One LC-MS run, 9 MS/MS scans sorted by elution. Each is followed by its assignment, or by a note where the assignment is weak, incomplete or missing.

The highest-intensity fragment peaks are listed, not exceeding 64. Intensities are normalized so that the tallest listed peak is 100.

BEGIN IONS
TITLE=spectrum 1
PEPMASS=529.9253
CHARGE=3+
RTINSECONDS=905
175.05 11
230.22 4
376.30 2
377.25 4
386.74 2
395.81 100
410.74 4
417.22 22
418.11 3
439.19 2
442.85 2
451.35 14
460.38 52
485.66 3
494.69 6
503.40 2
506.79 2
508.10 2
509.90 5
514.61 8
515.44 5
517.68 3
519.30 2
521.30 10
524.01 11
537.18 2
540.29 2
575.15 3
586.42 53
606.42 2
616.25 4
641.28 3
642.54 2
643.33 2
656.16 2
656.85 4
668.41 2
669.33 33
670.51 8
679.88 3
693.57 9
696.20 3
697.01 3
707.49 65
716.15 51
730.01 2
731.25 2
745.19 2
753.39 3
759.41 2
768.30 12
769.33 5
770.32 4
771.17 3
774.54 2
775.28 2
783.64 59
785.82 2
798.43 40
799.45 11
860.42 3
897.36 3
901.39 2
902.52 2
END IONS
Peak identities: y1 175.05, y3 417.22, y6(2+) 395.81, y7(2+) 460.38, y9(2+) 606.42, b1 377.25, b2 540.29, b3 669.33, b4 798.43, b5 897.36, b7(2+) 586.42, b9(2+) 707.49, y4-17 537.18, y7-18(2+) 451.35, a3 641.28, parent-18(3+) 524.01, y3 13C 418.11, b3 13C 670.51, b4 13C 799.45
Rank 1: [+229.1629]-FYEEVHDLER + a sodium ion in place of a proton (+21.982 Da) (site open)
Estimated confidence: 0.90
Alternative assignments: none close
Measured neutral mass: 1586.754 Da

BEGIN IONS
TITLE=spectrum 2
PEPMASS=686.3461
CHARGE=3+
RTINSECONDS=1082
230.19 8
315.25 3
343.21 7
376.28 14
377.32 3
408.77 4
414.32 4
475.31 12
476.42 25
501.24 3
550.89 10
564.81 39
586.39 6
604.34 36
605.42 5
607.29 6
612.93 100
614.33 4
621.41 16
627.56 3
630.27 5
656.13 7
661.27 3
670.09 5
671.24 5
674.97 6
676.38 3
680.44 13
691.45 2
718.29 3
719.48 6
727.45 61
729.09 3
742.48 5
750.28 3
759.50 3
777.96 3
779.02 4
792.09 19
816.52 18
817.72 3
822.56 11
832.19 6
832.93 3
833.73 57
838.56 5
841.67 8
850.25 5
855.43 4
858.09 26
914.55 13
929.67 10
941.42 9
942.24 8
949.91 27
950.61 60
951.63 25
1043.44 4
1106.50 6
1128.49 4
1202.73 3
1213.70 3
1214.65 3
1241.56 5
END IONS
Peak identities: y1 376.28, y2 475.31, y3 604.34, y4 719.48, y5 816.52, y6 929.67, y9(2+) 612.93, y11(2+) 750.28, y12(2+) 779.02, y13(2+) 822.56, y14(2+) 858.09, b1 343.21, b2 414.32, b3 501.24, b9 1128.49, b9(2+) 564.81, b10 1241.56, b10(2+) 621.41, b12(2+) 727.45, b13(2+) 792.09, b14(2+) 841.67, y3-18 586.39, a1 315.25, parent-18(3+) 680.44, y1 13C 377.32, y3 13C 605.42, y5 13C 817.72
Rank 1: [+229.1629]-LASGC[+57.0215]DGSEIPDEVK[+229.1629], carrying a sodium ion in place of a proton (+21.982 Da) at an undetermined site
Estimated confidence: 0.90
Alternative assignments: none close
Measured neutral mass: 2056.016 Da

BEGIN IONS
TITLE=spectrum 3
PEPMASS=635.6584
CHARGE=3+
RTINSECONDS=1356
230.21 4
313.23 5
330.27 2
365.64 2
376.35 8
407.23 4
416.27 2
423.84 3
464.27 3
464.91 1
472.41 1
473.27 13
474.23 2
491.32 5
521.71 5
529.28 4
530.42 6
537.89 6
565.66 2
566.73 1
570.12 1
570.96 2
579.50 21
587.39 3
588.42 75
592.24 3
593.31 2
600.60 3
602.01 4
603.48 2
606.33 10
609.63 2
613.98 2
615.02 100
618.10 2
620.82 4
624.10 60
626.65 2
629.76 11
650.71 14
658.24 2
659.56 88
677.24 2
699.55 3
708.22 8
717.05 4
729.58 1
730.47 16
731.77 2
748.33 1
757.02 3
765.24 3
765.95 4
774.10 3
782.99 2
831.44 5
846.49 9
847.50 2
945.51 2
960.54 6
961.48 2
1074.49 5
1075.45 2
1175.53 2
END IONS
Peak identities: nothing assigned
Rank 1: none found
Measured neutral mass: 1903.953 Da

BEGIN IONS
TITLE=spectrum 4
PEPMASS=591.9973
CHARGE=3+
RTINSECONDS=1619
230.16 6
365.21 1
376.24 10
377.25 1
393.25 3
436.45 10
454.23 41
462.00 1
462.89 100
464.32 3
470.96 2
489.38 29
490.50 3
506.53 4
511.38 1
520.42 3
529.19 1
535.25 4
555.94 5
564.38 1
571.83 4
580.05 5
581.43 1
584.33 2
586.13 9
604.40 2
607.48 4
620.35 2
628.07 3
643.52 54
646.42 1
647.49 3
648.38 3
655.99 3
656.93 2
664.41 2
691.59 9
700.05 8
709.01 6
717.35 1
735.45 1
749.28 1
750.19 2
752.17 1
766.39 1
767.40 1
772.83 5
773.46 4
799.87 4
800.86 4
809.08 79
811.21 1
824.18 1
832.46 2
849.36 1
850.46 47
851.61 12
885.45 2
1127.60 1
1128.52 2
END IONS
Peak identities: y1 376.24, y2 489.38, y6(2+) 462.89, y7(2+) 520.42, y10(2+) 655.99, y11(2+) 691.59, b1 393.25, b2 464.32, b3 535.25, b4 648.38, b6 850.46, b10(2+) 643.52, b11(2+) 700.05, b6-18 832.46, a2 436.45, y6-18(2+) or y6-17(2+) 454.23, parent-18(3+) 586.13, y1 13C 377.25, y2 13C 490.50, b6 13C 851.61
Rank 1: [+229.1629]-YAALSDQGLDIK[+229.1629] + a sodium ion in place of a proton (+21.982 Da) (site open)
Estimated confidence: 0.90
Alternative assignments: none close
Measured neutral mass: 1772.970 Da

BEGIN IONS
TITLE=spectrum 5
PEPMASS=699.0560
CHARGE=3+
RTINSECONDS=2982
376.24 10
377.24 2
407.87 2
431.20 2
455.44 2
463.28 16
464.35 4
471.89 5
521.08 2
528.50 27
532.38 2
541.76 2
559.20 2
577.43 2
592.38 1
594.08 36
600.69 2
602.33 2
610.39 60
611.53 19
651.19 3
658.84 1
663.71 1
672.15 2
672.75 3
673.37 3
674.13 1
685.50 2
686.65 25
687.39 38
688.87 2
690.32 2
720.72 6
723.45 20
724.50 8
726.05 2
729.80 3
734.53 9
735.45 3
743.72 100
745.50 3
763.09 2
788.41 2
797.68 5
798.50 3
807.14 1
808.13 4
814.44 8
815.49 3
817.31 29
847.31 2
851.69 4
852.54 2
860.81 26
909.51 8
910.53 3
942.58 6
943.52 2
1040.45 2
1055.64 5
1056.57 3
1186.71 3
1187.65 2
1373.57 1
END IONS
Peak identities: y1 376.24, y2 463.28, y3 610.39, y4 723.45, y6 909.51, y6(2+) 455.44, b3 602.33, b5 814.44, b6 942.58, b7 1055.64, b7(2+) 528.50, b8 1186.71, b8(2+) 594.08, b10(2+) 686.65, b11(2+) 743.72, b12(2+) 817.31, b13(2+) 860.81, y10-18(2+) 688.87, b11-18(2+) 734.53, a4 673.37, y1 13C 377.24, y2 13C 464.35, y3 13C 611.53, y4 13C 724.50, b5 13C 815.49, y6 13C 910.53, b6 13C 943.52, b7 13C 1056.57, b8 13C 1187.65
Rank 1: [+229.1629]-EDQVIQLMN[+0.9840]AIFSK[+229.1629]
Estimated confidence: 0.98
Alternative assignments: none close
Cleavages seen: 9 of 13; Measured neutral mass: 2094.146 Da; Residues the ladder does not order: E1-Q3, V4-I5, N9-A10

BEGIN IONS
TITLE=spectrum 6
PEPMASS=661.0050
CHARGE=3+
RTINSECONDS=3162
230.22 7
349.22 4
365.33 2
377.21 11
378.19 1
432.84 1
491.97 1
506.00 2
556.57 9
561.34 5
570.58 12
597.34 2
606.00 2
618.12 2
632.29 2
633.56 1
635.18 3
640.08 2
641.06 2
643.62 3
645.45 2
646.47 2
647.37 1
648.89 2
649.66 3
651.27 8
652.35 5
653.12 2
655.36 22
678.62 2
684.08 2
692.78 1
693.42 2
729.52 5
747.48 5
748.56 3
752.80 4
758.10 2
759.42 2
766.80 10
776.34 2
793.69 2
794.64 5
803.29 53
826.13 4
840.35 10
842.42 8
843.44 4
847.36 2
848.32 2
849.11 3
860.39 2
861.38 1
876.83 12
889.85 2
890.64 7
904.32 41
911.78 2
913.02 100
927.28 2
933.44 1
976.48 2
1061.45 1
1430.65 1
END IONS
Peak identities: y10(2+) 618.12, y14(2+) 803.29, b1 377.21, b5 747.48, b8(2+) 570.58, b10(2+) 649.66, b12(2+) 766.80, b13(2+) 840.35, b14(2+) 904.32, y8-17 976.48, b5-18 729.52, a1 349.22, parent-18(3+) 655.36, b1 13C 378.19, b5 13C 748.56
Rank 1: [+229.1629]-FPSVSLQEASSFFQR and a sodium ion in place of a proton (+21.982 Da), position not fixed by the fragments
Estimated confidence: 0.90
Alternative assignments: none close
Measured neutral mass: 1979.993 Da

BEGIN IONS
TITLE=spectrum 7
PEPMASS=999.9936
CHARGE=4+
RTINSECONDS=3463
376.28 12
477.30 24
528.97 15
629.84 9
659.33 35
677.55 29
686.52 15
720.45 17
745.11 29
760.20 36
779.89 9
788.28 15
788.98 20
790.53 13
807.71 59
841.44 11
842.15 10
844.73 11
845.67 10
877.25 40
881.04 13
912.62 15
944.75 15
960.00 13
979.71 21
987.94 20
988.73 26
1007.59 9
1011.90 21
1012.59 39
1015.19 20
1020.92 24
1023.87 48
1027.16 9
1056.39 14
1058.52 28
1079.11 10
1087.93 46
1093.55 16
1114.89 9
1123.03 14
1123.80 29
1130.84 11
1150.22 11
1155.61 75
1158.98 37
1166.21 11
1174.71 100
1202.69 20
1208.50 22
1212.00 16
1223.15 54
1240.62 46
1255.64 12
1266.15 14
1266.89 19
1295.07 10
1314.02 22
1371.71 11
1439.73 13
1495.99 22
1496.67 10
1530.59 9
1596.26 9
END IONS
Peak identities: y1 376.28, y2 477.30, y4 720.45, y5 807.71, y7 1007.59, y11(2+) 745.11, y15(2+) 944.75, y16(2+) 987.94, y17(2+) 1023.87, y18(2+) 1087.93, y19(2+) 1123.03, y20(2+) 1158.98, y22(2+) 1314.02, b4 659.33, b8 1056.39, b11 1371.71, b17(2+) 1011.90, b21(2+) 1212.00, b26(2+) 1495.99, b28(2+) 1596.26, b21-18(2+) 1202.69
Rank 1: [+229.1629]-SNLDPSNVDSLFYAAQASQALSGC[+57.0215]EISISNETK[+229.1629] and a sodium ion in place of a proton (+21.982 Da), position not fixed by the fragments
Estimated confidence: 0.90
Alternative assignments: none close
Measured neutral mass: 3995.945 Da

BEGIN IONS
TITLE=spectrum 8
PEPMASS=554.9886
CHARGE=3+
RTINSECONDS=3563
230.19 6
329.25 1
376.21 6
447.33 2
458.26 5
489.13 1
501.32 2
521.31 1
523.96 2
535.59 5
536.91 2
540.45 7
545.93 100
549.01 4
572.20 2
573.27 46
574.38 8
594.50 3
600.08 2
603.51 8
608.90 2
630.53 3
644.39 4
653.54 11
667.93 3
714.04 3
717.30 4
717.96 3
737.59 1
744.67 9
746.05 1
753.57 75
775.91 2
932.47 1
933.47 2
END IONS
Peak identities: nothing assigned
Rank 1: no reliable match
Measured neutral mass: 1661.944 Da

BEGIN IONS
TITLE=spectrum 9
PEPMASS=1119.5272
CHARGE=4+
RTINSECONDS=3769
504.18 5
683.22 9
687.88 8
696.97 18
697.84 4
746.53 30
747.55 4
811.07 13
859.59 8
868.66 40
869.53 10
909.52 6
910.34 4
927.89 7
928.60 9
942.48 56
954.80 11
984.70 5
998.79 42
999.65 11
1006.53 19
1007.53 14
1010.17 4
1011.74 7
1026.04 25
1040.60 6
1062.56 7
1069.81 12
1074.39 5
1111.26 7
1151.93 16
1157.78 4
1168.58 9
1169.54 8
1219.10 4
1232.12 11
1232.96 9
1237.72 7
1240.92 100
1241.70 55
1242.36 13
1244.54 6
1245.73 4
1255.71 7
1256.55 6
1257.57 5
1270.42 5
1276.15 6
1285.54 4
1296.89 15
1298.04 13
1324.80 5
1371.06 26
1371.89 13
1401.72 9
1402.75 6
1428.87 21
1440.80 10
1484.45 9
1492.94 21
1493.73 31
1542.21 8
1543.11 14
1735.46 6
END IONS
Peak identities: y6 1006.53, y9 1401.72, y14(2+) 954.80, y15(2+) 1011.74, y19(2+) 1240.92, y20(2+) 1296.89, y21(2+) 1371.06, y23(2+) 1492.94, y24(2+) 1542.21, y25(3+) 1074.39, b7 1040.60, b8 1168.58, b9 1255.71, b10(2+) 696.97, b12(2+) 811.07, b13(2+) 868.66, b15(2+) 998.79, b23(2+) 1440.80, b28(2+) 1735.46, b5 or b11(2+) 746.53, y6 13C 1007.53, b9 13C 1256.55, y9 13C 1402.75
Rank 1: [+229.1629]-SQTAEYMQSHVEDFLPFLTNPNTGDMYTPEEFQK[+229.1629] and a sodium ion in place of a proton (+21.982 Da), position not fixed by the fragments
Estimated confidence: 0.90
Alternative assignments: none close
Measured neutral mass: 4474.080 Da

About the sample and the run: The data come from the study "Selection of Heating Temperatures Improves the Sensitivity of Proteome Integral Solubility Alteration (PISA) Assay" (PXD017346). Derived from Homo sapiens. The study evaluates how the choice of heating temperatures affects the sensitivity of the proteome integral solubility alteration (PISA) thermal shift assay. Human cell line lysate was treated with a ligand (here 10 mM NAD) or control, heated at selected temperatures (52 and 54 °C), and the soluble fractions were compared by TMT-based quantitative proteomics. Conditions of this sample: material: cell line lysate. The digesting enzyme was trypsin. Instrument: Orbitrap Fusion, CID. Low-resolution MS/MS; allow 0.5 m/z on fragment masses.